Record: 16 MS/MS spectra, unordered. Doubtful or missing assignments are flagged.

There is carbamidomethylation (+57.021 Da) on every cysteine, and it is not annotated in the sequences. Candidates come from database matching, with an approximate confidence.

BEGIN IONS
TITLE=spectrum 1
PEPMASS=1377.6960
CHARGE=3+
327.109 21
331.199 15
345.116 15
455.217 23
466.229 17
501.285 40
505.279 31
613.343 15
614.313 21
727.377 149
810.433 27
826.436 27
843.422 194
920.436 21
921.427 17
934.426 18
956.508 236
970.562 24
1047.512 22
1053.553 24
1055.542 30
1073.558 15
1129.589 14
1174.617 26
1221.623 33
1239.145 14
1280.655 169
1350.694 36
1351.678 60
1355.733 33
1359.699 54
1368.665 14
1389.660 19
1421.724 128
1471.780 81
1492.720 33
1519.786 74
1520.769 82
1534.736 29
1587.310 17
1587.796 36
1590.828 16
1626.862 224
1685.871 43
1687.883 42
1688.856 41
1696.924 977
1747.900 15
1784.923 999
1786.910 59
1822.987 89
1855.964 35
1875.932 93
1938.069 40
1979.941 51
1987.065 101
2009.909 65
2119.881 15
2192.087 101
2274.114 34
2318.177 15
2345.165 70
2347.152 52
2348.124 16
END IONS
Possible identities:
- RTIEEVDLPPAEAPVEEPATEAPPAPAAPEVEVPEPTAGR at M+2	strong
Bonds covered: 17 of 39
Annotation:
501.285 y5
727.377 y7
826.436 y8
1280.655 y12
1351.678 y13
1519.786 y15
1590.828 y16
1687.883 y17
1784.923 y18
1855.964 y19
1587.310 y32++
843.422 b7
956.508 b8
1053.553 b9
1350.694 b12
1421.724 b13
1875.932 b17
2274.114 b21
2345.165 b22
1587.796 b31++
455.217 PVEE internal
466.229 PPAEA internal
505.279 PPAPAA internal

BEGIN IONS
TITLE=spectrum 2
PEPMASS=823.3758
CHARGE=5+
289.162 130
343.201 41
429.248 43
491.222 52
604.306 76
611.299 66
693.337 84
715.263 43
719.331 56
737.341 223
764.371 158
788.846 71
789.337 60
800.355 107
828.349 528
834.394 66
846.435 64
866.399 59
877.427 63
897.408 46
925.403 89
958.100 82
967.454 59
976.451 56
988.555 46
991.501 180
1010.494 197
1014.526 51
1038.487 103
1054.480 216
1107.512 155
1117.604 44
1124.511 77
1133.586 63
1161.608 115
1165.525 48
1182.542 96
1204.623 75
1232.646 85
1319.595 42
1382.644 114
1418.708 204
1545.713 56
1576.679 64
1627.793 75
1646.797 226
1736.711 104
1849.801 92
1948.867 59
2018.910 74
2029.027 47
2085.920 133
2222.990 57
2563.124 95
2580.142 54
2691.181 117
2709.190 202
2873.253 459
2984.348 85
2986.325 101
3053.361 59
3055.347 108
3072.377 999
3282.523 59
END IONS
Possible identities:
- ICTHVGCPISLYEQQTHHVLCPCHQSTFDLSDGGR at M+3	very strong
Bonds covered: 22 of 34
Annotation:
289.162 y3
491.222 y5
604.306 y6
719.331 y7
866.399 y8
967.454 y9
1054.480 y10
1182.542 y11
1319.595 y12
1576.679 y14
788.846 y14++
1736.711 y15
1849.801 y16
1948.867 y17
2085.920 y18
2222.990 y19
2580.142 y22
2709.190 y23
958.100 y24+++
3072.377 y26
3282.523 y28
611.299 b5
828.349 b7
925.403 b8
1038.487 b9
1165.525 y11-NH3
2563.124 y22-NH3
2691.181 y23-H2O
3055.347 y26-NH3
1107.512 b10-H2O
800.355 a7
897.408 a8
1010.494 a9

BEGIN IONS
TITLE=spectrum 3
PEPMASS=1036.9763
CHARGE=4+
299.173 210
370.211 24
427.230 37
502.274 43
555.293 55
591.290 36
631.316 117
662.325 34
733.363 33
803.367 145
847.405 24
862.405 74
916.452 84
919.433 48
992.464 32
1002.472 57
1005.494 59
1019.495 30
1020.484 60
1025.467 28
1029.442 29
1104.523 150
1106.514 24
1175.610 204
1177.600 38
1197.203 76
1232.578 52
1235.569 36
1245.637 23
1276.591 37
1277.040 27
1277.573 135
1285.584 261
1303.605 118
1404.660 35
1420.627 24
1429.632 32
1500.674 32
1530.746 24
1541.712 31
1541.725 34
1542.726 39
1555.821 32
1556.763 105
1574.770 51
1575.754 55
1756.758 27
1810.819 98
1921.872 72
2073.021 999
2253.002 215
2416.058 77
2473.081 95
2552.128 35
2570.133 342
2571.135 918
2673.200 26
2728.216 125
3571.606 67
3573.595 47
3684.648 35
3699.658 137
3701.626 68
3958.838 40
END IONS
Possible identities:
- NALQQPLDHQAAEGTPGYGQEQGPDHTAQGMLGDEAQQR at M+1	very strong
Bonds covered: 19 of 38
Annotation:
502.274 y4
631.316 y5
803.367 y7
916.452 y8
1104.523 y10
1232.578 y11
1303.605 y12
1404.660 y13
1541.712 y14
1810.819 y17
2253.002 y21
2416.058 y22
2473.081 y23
2570.133 y24
1285.584 y24++
2728.216 y26
1197.203 y34+++
3958.838 y37
299.173 b3
427.230 b4
555.293 b5
1574.770 b15
1921.872 y18-NH3
1025.467 y19-H2O++
2552.128 y24-H2O
1277.040 y24-NH3++
1420.627 y27-NH3++
3571.606 y34-H2O
3699.658 y35-H2O
1556.763 b15-H2O
1235.569 b24-H2O++
370.211 LQQ internal
591.290 PLDHQ internal
662.325 PLDHQA internal
1542.726 y14 iso1
2571.135 y24 iso1

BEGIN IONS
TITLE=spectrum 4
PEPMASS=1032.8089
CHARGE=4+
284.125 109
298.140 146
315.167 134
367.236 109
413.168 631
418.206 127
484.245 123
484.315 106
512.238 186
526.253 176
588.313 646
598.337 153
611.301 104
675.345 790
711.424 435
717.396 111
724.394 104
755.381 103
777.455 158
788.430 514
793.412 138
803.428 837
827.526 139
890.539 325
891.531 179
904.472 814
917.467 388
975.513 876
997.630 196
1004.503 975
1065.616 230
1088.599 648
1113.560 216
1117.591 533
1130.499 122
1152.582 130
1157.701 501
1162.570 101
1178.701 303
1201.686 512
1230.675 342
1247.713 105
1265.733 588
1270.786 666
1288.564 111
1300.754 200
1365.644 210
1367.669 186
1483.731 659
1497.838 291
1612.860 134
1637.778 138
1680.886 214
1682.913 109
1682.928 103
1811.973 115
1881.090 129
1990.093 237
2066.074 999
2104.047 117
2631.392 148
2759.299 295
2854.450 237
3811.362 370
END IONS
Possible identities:
- YALHLLPSGILSPGCTPVIGN(deam)GVVVDPAVLLSELSGLNER	moderate
- YALHLLPSGILSPGCTPVIGNGVVVDPAVLLSELSGLNER at M+1	very weak
Annotation, assuming the first:
418.206 y3
588.313 y5
675.345 y6
788.430 y7
917.467 y8
1004.503 y9
1117.591 y10
1230.675 y11
1497.838 y14
1612.860 y15
598.337 b5
711.424 b6
1065.616 b10
1178.701 b11
1265.733 b12
1680.886 b16
1990.093 b19
2631.392 b26
1247.713 b12-H2O
284.125 DPA internal
367.236 PVIG internal

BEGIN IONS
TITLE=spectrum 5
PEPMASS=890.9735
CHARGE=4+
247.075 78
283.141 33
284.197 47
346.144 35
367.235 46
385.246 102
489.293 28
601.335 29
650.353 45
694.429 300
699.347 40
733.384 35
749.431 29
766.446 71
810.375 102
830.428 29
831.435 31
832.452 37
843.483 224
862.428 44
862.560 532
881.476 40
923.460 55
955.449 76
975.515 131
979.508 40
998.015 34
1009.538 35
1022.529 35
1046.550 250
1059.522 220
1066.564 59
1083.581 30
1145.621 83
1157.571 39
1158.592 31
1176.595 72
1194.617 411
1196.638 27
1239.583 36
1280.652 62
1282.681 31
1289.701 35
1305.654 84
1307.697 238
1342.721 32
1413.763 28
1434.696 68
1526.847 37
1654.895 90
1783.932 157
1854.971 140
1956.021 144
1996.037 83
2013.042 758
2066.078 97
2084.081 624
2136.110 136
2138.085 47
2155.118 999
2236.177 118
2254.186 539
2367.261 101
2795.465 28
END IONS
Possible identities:
- LGLTPANVN(deam)GAGQIVAAGTAEQLAALAEDKPEGTRR	strong
Bonds covered: 21 of 35
Annotation:
489.293 y4
843.483 y7
1158.592 y10
1342.721 y12
1413.763 y13
1526.847 y14
1654.895 y15
1783.932 y16
1854.971 y17
1956.021 y18
2013.042 y19
2084.081 y20
2155.118 y21
2254.186 y22
2367.261 y23
832.452 y24+++
2795.465 y28
284.197 b3
385.246 b4
766.446 b8
881.476 b9
1009.538 b11
1066.564 b12
1194.617 b13
1307.697 b14
1996.037 y19-NH3
998.015 y19-H2O++
2066.078 y20-H2O
2138.085 y21-NH3
2236.177 y22-H2O
367.235 b4-H2O
650.353 b7-NH3
749.431 b8-NH3
1176.595 b13-H2O
1289.701 b14-H2O
283.141 PAN internal

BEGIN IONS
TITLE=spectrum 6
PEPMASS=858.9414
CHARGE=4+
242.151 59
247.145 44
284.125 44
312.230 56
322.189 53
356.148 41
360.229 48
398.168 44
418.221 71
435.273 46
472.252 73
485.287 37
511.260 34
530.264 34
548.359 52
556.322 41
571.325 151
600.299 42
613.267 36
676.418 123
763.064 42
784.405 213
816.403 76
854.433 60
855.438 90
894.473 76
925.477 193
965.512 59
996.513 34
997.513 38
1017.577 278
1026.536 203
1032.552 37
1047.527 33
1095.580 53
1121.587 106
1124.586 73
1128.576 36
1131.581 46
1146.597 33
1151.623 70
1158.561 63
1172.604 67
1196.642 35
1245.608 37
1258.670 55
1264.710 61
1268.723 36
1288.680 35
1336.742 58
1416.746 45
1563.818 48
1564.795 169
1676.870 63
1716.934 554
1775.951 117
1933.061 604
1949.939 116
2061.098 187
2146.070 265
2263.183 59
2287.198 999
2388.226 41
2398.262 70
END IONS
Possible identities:
- GAIFVEETAEVPEGN(deam)IVIFSAHGVAPVVHDEAK	moderate
Annotation:
894.473 y8
965.512 y9
1121.587 y11
1258.670 y12
1416.746 y14
1563.818 y15
1676.870 y16
1775.951 y17
2061.098 y20
1095.580 y21++
2287.198 y22
763.064 y22+++
242.151 b3
1146.597 b11
1047.527 y10-NH3
1128.576 b11-H2O
854.433 precursor-H2O++++
284.125 PEG internal
360.229 IFV internal

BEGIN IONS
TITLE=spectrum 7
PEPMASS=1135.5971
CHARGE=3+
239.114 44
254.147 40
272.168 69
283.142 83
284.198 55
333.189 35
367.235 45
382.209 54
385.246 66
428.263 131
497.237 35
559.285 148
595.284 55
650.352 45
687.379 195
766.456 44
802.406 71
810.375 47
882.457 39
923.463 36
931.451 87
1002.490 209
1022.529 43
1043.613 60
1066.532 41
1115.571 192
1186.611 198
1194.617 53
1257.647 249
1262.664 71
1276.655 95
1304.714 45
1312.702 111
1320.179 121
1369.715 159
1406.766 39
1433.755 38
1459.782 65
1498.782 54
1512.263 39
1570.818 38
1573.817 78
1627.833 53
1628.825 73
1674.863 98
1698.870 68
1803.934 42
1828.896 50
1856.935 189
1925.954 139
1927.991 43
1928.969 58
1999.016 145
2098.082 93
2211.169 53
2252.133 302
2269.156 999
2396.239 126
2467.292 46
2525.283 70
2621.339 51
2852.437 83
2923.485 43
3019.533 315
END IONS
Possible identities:
- LGLTPANVN(deam)GAGQIVAAGTAEQLAALAEDKPEGTR	very strong
Bonds covered: 26 of 34
Annotation:
333.189 y3
559.285 y5
687.379 y6
802.406 y7
931.451 y8
1002.490 y9
1115.571 y10
1186.611 y11
1257.647 y12
1498.782 y14
1627.833 y15
1698.870 y16
1856.935 y18
1927.991 y19
1999.016 y20
2098.082 y21
2211.169 y22
2396.239 y24
2467.292 y25
1262.664 y26++
1320.179 y27++
1369.715 y28++
2852.437 y29
2923.485 y30
284.198 b3
385.246 b4
766.456 b8
1194.617 b13
1406.766 b15
2621.339 y27-H2O
367.235 b4-H2O
650.352 b7-NH3
1459.782 b16-H2O
283.142 PAN internal
382.209 PANV internal
497.237 PANVN(deam) internal
1628.825 y15 iso1

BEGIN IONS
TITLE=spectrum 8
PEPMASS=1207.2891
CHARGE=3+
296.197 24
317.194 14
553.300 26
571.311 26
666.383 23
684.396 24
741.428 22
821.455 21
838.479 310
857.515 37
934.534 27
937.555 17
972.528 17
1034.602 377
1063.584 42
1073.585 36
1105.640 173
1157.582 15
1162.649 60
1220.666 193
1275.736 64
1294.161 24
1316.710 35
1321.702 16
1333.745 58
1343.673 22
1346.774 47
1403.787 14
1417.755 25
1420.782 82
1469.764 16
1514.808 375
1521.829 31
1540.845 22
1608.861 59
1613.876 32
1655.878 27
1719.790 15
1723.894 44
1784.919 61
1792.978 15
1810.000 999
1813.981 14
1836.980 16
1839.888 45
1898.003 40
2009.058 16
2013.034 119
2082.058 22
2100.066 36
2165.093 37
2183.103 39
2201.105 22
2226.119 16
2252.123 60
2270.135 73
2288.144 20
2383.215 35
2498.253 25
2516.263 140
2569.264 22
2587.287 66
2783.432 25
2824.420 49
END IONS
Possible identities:
- VRPTPLTDLAEQLGTSVPAAADAADTAVTGITHDSR at M+2	weak
Annotation:
1157.582 y11
1343.673 y13
1839.888 y19
1321.702 b12
1417.755 b13-NH3

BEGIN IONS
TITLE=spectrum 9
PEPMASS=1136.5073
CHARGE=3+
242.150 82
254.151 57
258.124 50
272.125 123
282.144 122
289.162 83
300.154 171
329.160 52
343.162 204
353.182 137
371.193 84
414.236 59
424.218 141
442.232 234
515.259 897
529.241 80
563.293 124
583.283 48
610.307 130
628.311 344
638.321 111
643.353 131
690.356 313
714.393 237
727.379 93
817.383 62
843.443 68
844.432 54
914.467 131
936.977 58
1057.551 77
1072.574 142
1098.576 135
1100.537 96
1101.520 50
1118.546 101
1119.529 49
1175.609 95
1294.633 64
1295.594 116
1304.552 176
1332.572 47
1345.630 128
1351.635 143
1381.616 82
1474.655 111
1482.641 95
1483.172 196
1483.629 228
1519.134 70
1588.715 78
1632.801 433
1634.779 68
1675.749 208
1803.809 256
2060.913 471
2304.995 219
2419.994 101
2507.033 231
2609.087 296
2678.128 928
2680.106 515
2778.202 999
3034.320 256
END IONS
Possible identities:
- EAVAAWVATSDEDGAEGASGGESASGEAEAKPENR at M+2	very strong
Bonds covered: 22 of 34
Annotation:
289.162 y2
515.259 y4
643.353 y5
714.393 y6
843.443 y7
914.467 y8
1100.537 y10
1345.630 y13
1474.655 y14
1588.715 y16
1675.749 y17
1803.809 y19
2060.913 y22
2304.995 y24
2419.994 y25
2507.033 y26
1304.552 y27++
2778.202 y29
1482.641 y30++
300.154 b3
371.193 b4
442.232 b5
628.311 b6
727.379 b7
1101.520 b11
282.144 b3-H2O
353.182 b4-H2O
424.218 b5-H2O
610.307 b6-H2O
414.236 a5
242.150 AVA internal
258.124 AW internal
272.125 AEA internal
329.160 AAW internal

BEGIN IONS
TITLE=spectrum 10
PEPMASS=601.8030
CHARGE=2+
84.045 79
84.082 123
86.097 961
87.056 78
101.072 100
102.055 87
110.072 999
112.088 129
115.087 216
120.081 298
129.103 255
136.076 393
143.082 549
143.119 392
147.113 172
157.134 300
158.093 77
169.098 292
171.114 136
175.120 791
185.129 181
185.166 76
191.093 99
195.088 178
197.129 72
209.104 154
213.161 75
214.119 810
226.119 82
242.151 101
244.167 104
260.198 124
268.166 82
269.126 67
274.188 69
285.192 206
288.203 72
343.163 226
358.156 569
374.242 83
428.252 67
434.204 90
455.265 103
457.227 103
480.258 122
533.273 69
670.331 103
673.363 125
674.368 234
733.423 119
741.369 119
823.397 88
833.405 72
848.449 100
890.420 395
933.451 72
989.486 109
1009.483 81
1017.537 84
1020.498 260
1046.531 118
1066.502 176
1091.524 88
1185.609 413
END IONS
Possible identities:
- AAAVGGFTAVHAM	very strong
Bonds covered: 6 of 12
Annotation:
358.156 y3
457.227 y4
833.405 y8
890.420 y9
989.486 y10
143.082 b2
214.119 b3
115.087 a2
242.151 AAV internal
110.072 immonium H
120.081 immonium F

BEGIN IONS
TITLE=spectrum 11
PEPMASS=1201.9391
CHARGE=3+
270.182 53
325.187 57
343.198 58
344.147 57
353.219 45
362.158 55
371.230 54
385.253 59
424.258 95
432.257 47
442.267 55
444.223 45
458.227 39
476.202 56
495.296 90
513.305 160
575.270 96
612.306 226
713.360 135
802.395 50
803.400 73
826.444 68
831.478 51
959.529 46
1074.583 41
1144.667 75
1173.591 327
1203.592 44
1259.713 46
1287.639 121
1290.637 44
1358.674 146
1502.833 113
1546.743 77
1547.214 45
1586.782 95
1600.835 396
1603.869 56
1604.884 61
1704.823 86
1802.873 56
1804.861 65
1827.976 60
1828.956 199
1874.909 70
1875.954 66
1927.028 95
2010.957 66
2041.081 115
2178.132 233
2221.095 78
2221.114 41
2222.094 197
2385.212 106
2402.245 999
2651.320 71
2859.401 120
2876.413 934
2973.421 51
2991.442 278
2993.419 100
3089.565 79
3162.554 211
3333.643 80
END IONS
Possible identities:
- GIVTAAVDPESGALTPLHATDEVANPSYLTPAPDGR at M+1	strong
Bonds covered: 16 of 35
Annotation:
444.223 y4
612.306 y6
713.360 y7
826.444 y8
1173.591 y11
1287.639 y12
1358.674 y13
1586.782 y15
1802.873 y17
2010.957 y19
2221.095 y21
2876.413 y28
3333.643 y33
270.182 b3
371.230 b4
442.267 b5
513.305 b6
2859.401 y28-NH3
2973.421 y29-H2O
353.219 b4-H2O
424.258 b5-H2O
495.296 b6-H2O
343.198 VTAA internal
344.147 DEV internal
2222.094 y21 iso1

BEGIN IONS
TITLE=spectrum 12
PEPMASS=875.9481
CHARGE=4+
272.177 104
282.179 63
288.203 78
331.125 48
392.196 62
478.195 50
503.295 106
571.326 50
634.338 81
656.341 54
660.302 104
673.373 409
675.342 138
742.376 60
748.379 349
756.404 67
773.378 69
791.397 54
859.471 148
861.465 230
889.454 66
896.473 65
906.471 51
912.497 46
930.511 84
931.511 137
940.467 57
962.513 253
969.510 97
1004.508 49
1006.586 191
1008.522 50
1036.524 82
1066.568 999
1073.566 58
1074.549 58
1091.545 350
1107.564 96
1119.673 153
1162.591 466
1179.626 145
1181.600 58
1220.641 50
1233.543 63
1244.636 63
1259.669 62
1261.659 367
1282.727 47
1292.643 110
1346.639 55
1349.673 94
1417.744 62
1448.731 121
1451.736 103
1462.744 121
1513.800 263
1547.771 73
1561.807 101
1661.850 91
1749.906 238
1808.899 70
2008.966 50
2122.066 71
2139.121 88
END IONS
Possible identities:
- GGTDFTVLPVQLHGDAAFAGQGVVAETLNMSQLR at M+1	strong
Bonds covered: 13 of 33
Annotation:
288.203 y2
503.295 y4
634.338 y5
748.379 y6
861.465 y7
962.513 y8
1091.545 y9
1162.591 y10
1261.659 y11
1417.744 y13
331.125 b4
478.195 b5
791.397 b8
1244.636 y11-NH3
660.302 b7-H2O
773.378 b8-H2O
969.510 b10-H2O
1808.899 b18-H2O
940.467 b19-H2O++

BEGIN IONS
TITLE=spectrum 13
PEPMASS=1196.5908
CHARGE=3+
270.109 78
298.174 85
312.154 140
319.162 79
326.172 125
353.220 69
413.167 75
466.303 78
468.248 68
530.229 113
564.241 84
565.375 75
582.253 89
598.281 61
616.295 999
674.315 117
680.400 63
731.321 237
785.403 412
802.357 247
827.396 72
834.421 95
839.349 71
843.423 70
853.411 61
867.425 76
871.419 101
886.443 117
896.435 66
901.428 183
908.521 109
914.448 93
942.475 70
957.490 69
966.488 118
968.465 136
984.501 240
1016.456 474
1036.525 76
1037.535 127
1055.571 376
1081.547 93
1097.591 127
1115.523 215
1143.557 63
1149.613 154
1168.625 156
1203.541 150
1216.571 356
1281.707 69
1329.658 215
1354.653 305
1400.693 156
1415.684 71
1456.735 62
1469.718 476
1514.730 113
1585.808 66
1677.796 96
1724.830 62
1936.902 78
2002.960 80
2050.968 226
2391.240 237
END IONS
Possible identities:
- VIGPVVDVEFPVDAM(ox)PDIYNALTVDVADPAEDGK at M+1	very strong
Bonds covered: 17 of 33
Annotation:
319.162 y3
616.295 y6
731.321 y7
802.357 y8
901.428 y9
1016.456 y10
1115.523 y11
1216.571 y12
1329.658 y13
1400.693 y14
1514.730 y15
1677.796 y16
2002.960 y19
466.303 b5
565.375 b6
680.400 b7
1055.571 b10
598.281 y6-H2O
312.154 PVD internal
326.172 PDI internal
353.220 GPVV internal
413.167 DPAE internal
530.229 PVDAM(ox) internal
674.315 PDIYNA internal

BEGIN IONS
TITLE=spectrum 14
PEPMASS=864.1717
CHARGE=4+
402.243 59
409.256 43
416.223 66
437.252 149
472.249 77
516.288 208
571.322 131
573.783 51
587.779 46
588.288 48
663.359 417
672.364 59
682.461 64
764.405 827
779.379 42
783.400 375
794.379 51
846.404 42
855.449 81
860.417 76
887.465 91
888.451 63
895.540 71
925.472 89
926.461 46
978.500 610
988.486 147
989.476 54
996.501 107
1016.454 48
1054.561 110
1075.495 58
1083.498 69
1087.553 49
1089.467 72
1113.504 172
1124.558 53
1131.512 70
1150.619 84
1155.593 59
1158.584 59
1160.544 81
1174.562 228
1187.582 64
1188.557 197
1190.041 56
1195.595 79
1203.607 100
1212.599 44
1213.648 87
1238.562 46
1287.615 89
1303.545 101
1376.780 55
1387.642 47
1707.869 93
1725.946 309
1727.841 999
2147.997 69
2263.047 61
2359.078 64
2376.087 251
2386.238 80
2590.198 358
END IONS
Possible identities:
- VTVHPGGPDQWITATFHSDTNGGVDVTFNGAVR at M+1	strong
Bonds covered: 15 of 32
Annotation:
402.243 y4
516.288 y5
663.359 y6
764.405 y7
978.500 y9
1083.498 y21++
437.252 b4
860.417 b9
988.486 b10
1174.562 b11
587.779 b11++
1707.869 b16
2147.997 b20
1131.512 b21++
2376.087 b23
1188.557 b23++
2590.198 b25
1727.841 y17-H2O
2359.078 b23-NH3
409.256 a4

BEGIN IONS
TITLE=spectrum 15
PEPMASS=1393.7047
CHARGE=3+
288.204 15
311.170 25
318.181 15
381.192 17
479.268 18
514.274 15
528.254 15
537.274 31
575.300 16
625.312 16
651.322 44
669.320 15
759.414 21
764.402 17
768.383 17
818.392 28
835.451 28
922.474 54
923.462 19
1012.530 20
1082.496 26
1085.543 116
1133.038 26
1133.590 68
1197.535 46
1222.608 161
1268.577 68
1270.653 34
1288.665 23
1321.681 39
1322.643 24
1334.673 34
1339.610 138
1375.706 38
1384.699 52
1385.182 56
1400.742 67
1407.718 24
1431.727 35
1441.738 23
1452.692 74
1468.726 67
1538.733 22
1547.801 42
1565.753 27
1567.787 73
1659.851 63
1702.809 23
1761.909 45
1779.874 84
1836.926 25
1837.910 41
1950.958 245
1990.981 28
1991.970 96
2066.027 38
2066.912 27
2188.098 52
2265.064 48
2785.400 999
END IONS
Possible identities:
- AAVEADPVNPEYVVHALDALLPDNVILAADSGSAANWYAR at M+1	weak
- AAVEADPVNPEYVVHALDALLPDN(deam)VILAADSGSAANWYAR	very weak
Annotation, assuming the first:
1082.496 y10
1197.535 y11
1268.577 y12
1339.610 y13
1452.692 y14
1565.753 y15
1990.981 y19
2188.098 b21
1085.543 b21-H2O++
1991.970 y19 iso1

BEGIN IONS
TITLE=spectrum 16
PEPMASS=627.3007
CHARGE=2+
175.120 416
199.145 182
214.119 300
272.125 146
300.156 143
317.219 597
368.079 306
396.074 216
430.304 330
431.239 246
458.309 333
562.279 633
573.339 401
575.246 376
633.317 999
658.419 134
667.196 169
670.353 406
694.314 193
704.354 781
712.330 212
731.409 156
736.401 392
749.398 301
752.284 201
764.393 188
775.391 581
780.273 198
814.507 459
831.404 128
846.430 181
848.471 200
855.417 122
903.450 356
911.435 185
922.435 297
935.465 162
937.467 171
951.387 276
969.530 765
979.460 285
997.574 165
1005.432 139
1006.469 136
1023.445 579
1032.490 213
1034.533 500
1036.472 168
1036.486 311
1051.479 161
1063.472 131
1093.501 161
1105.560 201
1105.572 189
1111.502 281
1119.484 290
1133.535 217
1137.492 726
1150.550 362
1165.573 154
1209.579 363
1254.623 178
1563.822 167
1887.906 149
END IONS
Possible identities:
- AAAEM(ox)ADFLNGK	weak
Annotation:
764.393 y7
911.435 y8
1111.502 y10
214.119 b3
1023.445 y9-NH3
1093.501 y10-H2O

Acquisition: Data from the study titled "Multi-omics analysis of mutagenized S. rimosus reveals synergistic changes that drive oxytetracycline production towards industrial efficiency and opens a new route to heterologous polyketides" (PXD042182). Source organism: Streptomyces rimosus subsp. rimosus. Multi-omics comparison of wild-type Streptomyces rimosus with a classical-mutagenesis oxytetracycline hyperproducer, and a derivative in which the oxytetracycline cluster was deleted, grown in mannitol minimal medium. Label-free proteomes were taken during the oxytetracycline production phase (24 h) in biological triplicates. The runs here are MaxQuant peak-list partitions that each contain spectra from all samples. The proteins were cleaved with trypsin. MS instrument: Q Exactive HF. Peaks come from MaxQuant's processed lists, in which most multiply charged fragments are given as 1+.